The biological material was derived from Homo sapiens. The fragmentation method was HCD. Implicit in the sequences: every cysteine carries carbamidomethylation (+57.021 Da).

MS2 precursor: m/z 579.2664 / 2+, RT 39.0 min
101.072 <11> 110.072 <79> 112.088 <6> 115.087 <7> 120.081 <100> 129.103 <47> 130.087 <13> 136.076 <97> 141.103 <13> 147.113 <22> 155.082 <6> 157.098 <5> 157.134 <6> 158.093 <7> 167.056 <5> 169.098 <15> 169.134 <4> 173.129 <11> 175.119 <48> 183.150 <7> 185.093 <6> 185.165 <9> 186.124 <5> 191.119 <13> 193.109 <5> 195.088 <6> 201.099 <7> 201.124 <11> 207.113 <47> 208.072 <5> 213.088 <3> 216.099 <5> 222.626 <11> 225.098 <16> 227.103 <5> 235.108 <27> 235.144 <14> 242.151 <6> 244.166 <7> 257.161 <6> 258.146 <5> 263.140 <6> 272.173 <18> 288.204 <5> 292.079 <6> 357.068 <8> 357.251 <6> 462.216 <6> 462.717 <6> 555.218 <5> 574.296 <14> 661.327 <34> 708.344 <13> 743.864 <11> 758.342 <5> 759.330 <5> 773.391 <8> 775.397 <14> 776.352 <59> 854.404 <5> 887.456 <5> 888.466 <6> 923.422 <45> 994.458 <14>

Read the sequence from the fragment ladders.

Given a precursor m/z of 579.2664 and a charge of 2+, the neutral mass equals 1156.518 Da.

The y-ion series, read from the C-terminus, with a start of 19.018 (water plus a proton):
y1 175.119: +156.101 = R
y? 574.296: +399.177 = an unassigned stretch
y? 661.327: +87.031 = S
y? 776.352: +115.025 = a gap consistent with D
y? 923.422: +147.070 = F
y? 994.458: +71.036 = A
From: last y ion; to: whole peptide (MH+); difference: 163.07 = Y

These steps get as far as YAF[115.025 Da]S[399.177 Da]R, leaving the gaps open.

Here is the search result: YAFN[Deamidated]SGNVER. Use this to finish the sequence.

Gap 115.025 -> N[Deamidated] (115.027)
Gap 399.177 -> GNVE (399.175)
Total: 1156.515 Da calculated, 1156.518 Da from the precursor.

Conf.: secure, 99%
Ion assignments: 112.088 (Imm-R-NH3), 120.081 (Imm-F), 136.076 (Imm-Y), 158.093 (y1-NH3+), 175.119 (y1+), 207.113 (a2+), 235.108 (b2+), 462.216 (y8++), 462.717 (y8++ 13C), 574.296 (y5+), 661.327 (y6+), 758.342 (y7-H2O+), 759.330 (y7-NH3+), 776.352 (y7+), 923.422 (y8+), 994.458 (y9+)